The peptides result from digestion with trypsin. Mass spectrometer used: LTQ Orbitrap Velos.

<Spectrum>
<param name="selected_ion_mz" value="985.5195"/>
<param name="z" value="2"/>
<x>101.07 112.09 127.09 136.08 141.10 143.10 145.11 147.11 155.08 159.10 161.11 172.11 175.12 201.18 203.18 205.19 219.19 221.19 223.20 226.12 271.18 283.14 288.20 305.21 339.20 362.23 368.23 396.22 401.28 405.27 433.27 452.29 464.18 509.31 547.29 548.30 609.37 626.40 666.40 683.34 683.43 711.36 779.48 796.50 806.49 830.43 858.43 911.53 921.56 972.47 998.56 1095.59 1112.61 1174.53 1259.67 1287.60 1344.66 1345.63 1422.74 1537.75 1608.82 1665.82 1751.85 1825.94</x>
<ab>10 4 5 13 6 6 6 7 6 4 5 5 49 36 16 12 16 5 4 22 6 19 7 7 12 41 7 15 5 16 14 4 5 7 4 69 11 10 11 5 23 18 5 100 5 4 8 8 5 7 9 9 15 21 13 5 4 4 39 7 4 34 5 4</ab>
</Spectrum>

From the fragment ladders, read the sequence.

Converting the precursor at m/z 985.5195 (2+) to neutral mass gives 1969.024 Da.

y series (read from the C-terminus; start 19.018, water plus a proton):
y1 175.12: +156.10 = R
y2 288.20: +113.08 = L/I
y3 401.28: +113.08 = L/I
y5 626.40: +225.12 = a mass that would fit P + Q
y6 683.43: +57.03 = G
y7 796.50: +113.07 = L/I
y8 911.53: +115.03 = D
y9 998.56: +87.03 = S
y10 1112.61: +114.05 = N
y11 1259.67: +147.06 = F
y12 1422.74: +163.07 = Y
y13 1537.75: +115.01 = D
From: last y ion; to: whole peptide (MH+); difference: 432.28 = a mass that would fit Q, or A + G, after taking off the terminal +304.21

b ions: N-terminus first, starting mass one proton (1.007):
b1 362.23: +361.22 = G with the terminal +304.21
b2 433.27: +71.04 = A
b3 548.30: +115.03 = D
b4 711.36: +163.06 = Y
b5 858.43: +147.07 = F
b6 972.47: +114.04 = N
b8 1174.53: +202.06 = a mass that would fit A + M, or D + S
b9 1287.60: +113.07 = L/I

That gives (itraq8)-GADYFNSDLG[225.12]LLR; these steps do not settle the rest. Any L could be I.

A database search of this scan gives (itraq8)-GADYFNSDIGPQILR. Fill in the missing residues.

225.12 Da is PQ, whose residues add up to 225.111.
Peptide mass: 1969.021 Da (calculated).

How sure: high
Matched peaks: 175.12 = y1 | 288.20 = y2 | 401.28 = y3 | 626.40 = y5 | 683.43 = y6 | 796.50 = y7 | 911.53 = y8 | 998.56 = y9 | 1112.61 = y10 | 1259.67 = y11 | 1422.74 = y12 | 1537.75 = y13 | 1608.82 = y14 | 362.23 = b1 | 433.27 = b2 | 548.30 = b3 | 711.36 = b4 | 858.43 = b5 | 972.47 = b6 | 1174.53 = b8 | 1287.60 = b9 | 1344.66 = b10 | 271.18 = y2-17 | 609.37 = y5-17 | 666.40 = y6-17 | 779.48 = y7-17 | 1095.59 = y10-17 | 1665.82 = b13-17 | 405.27 = a2 | 830.43 = a5 | 127.09 = GP-28 internal | 155.08 = GP internal | 226.12 = PQ internal | 283.14 = GPQ internal | 339.20 = PQI internal | 396.22 = IGPQ internal | 452.29 = PQIL internal | 101.07 = imm(Q) | 112.09 = imm(R-17) | 136.08 = imm(Y)